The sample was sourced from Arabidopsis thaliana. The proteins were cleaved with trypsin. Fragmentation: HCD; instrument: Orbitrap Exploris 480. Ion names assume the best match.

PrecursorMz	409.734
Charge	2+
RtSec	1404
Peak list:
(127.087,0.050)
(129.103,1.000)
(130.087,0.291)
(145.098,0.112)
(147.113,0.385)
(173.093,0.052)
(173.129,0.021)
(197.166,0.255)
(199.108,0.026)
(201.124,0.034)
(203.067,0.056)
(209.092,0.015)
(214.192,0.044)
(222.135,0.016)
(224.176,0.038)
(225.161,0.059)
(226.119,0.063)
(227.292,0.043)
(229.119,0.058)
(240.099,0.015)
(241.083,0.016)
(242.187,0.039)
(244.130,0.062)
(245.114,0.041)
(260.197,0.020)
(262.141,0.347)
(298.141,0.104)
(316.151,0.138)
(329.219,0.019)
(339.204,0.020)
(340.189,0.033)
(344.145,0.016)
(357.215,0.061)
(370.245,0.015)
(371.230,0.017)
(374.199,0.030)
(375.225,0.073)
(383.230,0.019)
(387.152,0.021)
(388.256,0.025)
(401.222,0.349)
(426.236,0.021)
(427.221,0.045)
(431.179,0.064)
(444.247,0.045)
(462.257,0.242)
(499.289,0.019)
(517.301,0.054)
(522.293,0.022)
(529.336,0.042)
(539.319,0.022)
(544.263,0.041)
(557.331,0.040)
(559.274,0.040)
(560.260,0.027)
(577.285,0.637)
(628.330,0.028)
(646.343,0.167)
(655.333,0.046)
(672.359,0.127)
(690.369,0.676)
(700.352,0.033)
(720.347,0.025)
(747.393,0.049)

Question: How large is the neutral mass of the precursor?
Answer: Evaluating 2 × (m/z − 1.00728) gives 817.453 Da.

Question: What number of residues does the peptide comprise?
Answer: Residues: 7.

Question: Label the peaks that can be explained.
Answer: y_1 +K 147.113; y_2 +D 262.141; y_3 +L 375.225; y_4 +S 462.257; y_5 +D 577.285; y_6 +I 690.369; b_2 +KI 242.187; b_3 +D 357.215; b_4 +S 444.247; b_5 +L 557.331; b_6 +D 672.359; y_1-H2O 129.103; y_1-NH3 130.087; y_2-H2O 244.130; y_2-NH3 245.114; y_5-H2O 559.274; y_5-NH3 560.260; b_2-H2O 224.176; b_2-NH3 225.161; b_3-H2O 339.204; b_3-NH3 340.189; b_4-H2O 426.236; b_4-NH3 427.221; b_5-H2O 539.319; b_6-NH3 655.333; a_2 214.192; a_3 329.219; a_5 529.336; precursor-NH3²⁺ 401.222; internal SL-CO 173.129; internal SL 201.124; internal DS 203.067; internal ID 229.119; internal IDS-H2O 298.141; internal IDS 316.151; internal DSLD 431.179

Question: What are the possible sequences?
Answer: KIDSLDK [confident]

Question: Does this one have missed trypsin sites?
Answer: It contains 1, located after K1.

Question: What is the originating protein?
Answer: 1,4-alpha-glucan branching enzyme (AT9943_LOCUS18239, A0A7G2F5C1), residues 654 to 660; the same sequence is also encoded elsewhere (other genes: 2).

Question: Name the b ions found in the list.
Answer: b2, b3, b4, b5 and b6.